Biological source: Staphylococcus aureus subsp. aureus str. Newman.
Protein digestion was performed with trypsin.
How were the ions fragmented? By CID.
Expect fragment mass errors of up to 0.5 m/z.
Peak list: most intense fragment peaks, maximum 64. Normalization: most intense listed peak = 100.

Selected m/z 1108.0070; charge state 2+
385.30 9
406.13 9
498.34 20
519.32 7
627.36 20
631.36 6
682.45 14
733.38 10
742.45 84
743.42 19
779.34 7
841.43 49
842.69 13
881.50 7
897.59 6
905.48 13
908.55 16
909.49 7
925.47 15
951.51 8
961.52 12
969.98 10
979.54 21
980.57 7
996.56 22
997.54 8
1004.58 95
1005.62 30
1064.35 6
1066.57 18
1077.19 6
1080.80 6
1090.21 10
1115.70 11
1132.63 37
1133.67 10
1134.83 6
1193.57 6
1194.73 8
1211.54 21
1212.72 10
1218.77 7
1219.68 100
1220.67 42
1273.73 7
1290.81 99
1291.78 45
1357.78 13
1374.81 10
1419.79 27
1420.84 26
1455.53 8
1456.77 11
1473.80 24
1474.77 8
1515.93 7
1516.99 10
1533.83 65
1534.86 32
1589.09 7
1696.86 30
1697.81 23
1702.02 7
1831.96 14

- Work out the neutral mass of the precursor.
  M = (m/z − 1.00728) × 2 = 2213.999 Da.

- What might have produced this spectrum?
  FEELYNEASQYVDELAER(+10.01)
Match confidence: secure
Runners-up: none

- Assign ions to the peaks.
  [(385.30, "y3"), (498.34, "y4"), (627.36, "y5"), (742.45, "y6"), (841.43, "y7"), (1004.58, "y8"), (1132.63, "y9"), (1219.68, "y10"), (1290.81, "y11"), (1419.79, "y12"), (1533.83, "y13"), (1696.86, "y14"), (905.48, "y15 2+"), (969.98, "y16 2+"), (406.13, "b3"), (519.32, "b4"), (682.45, "b5"), (925.47, "b7"), (996.56, "b8"), (1211.54, "b10"), (1374.81, "b11"), (1473.80, "b12"), (1115.70, "y9-NH3"), (1273.73, "y11-NH3"), (1515.93, "y13-H2O"), (779.34, "b6-NH3"), (908.55, "b7-NH3"), (979.54, "b8-NH3"), (1066.57, "b9-NH3"), (1193.57, "b10-H2O"), (1456.77, "b12-NH3"), (897.59, "a7"), (743.42, "y6 isotope"), (909.49, "b7-NH3 isotope"), (980.57, "b8-NH3 isotope"), (997.54, "b8 isotope"), (1005.62, "y8 isotope"), (1133.67, "y9 isotope"), (1212.72, "b10 isotope"), (1220.67, "y10 isotope"), (1291.78, "y11 isotope"), (1420.84, "y12 isotope"), (1474.77, "b12 isotope"), (1534.86, "y13 isotope"), (1697.81, "y14 isotope")]

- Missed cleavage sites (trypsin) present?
  It has none.

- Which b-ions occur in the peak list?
  b3, b4, b5, b7, b8, b10, b11 and b12.

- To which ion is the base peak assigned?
  The peak at m/z 1219.68 belongs to y10, i.e. the last 10 residues (SQYVDELAER), charge 1+.

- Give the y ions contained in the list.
  y3, y4, y5, y6, y7, y8, y9, y10, y11, y12, y13, y14, y15 and y16.